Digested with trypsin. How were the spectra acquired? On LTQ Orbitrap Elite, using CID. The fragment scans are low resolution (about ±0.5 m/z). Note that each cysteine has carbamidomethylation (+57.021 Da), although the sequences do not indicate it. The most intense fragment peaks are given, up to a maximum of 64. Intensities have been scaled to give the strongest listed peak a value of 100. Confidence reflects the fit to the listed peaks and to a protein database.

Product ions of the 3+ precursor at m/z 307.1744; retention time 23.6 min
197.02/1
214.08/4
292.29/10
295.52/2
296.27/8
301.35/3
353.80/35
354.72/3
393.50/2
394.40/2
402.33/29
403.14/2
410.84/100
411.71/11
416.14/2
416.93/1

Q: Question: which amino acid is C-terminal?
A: Arginine, i.e. R.

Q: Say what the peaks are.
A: 296.27 [y4++] | 353.80 [y5++ +D] | 410.84 [y6++ +N] | 214.08 [b2 +VN]

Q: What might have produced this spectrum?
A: VNDFLRR - very high, 99%